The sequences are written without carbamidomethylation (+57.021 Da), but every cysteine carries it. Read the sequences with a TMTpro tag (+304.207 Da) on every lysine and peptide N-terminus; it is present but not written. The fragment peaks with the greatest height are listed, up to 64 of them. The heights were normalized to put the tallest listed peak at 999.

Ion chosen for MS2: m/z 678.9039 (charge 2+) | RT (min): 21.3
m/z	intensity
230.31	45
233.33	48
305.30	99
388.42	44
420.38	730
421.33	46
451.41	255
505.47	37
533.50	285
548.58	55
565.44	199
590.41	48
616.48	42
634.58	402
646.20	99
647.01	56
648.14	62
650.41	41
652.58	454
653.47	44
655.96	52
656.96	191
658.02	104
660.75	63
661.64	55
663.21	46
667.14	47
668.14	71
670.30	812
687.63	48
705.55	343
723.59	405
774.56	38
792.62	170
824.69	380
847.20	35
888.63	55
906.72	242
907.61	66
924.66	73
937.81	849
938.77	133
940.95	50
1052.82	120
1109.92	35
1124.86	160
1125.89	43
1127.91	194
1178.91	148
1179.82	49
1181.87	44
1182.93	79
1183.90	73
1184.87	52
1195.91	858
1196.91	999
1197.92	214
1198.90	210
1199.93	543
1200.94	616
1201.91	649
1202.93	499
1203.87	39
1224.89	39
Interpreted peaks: {"451.41": "y1", "565.44": "y2", "652.58": "y3", "723.59": "y4", "824.69": "y5", "937.81": "y6", "420.38": "b1", "533.50": "b2", "634.58": "b3", "705.55": "b4", "792.62": "b5", "906.72": "b6", "548.58": "y2-NH3", "616.48": "b3-H2O", "687.63": "b4-H2O", "774.56": "b5-H2O", "888.63": "b6-H2O", "505.47": "a2", "670.30": "p-H2O^2", "421.33": "b1+i", "653.47": "y3+i", "907.61": "b6+i", "938.77": "y6+i"}
Likeliest peptide: DLTASNK
Chance of being right: 99%
Other candidates: nothing close
PTMs: only the fixed ones | Elemental formula: C46[13C]14H103N11[15N]4O19 | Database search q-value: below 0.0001 | Source protein: Potassium channel subfamily K member 12 (KCNK12, Q9HB15) | Location: 373-379 | Organism: Homo sapiens | Observed mass: 1355.793 Da | Residues the ladder does not order: none

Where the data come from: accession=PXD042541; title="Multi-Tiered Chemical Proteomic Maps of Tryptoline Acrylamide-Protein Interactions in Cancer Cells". The sample comes from Homo sapiens. Digestion was done with trypsin. The fragments were produced by CID. The fragment scans are low resolution (about ±0.5 m/z).